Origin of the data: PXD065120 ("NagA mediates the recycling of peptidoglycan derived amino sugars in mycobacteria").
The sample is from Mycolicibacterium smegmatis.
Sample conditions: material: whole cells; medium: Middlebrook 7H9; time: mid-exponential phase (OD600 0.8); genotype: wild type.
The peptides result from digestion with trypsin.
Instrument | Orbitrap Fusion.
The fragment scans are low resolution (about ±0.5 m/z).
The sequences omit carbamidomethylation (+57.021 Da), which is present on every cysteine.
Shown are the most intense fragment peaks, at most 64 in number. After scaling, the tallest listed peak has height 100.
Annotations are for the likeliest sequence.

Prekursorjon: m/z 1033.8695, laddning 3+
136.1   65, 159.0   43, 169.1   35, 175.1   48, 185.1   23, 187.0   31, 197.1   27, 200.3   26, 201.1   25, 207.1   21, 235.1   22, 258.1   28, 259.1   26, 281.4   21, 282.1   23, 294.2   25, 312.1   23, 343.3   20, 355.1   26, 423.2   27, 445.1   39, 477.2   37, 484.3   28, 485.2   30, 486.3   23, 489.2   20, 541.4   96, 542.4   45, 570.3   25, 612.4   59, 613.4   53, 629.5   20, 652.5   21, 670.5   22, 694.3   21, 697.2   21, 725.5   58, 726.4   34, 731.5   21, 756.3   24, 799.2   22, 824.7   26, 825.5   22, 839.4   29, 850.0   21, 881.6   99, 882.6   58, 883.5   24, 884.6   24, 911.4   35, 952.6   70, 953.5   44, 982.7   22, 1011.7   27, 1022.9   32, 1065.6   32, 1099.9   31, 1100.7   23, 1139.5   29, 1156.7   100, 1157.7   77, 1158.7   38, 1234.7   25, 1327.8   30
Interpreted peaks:
  1156.7 y12
  881.6 y9
  541.4 y5
  1157.7 y12 isotope
  952.6 y10
  136.1 immonium Y
  612.4 y6
  725.5 y7
  882.6 y9 isotope
  175.1 y1
  542.4 y5 isotope
  953.5 y10 isotope
  159.0 immonium W
  911.4 b7
  726.4 y7 isotope
  1065.6 b19-H2O++
  1139.5 b9
  258.1 a2
  484.3 y4
  423.2 b3
  1234.7 b10-H2O
  570.3 b9++
  670.5 b11++
Rank 1: WVHPDEFVELSAYAEGLGFAGVLAGPLVR (firm, 99%)
Modified residues: none
Elemental formula: C146H215N35O40
Share of listed intensity explained: 52%
Bonds covered: 12 of 28
From protein: Lipoyl synthase (lipA, A0R075)
Species: Mycolicibacterium smegmatis
Measured neutral mass: 3098.587 Da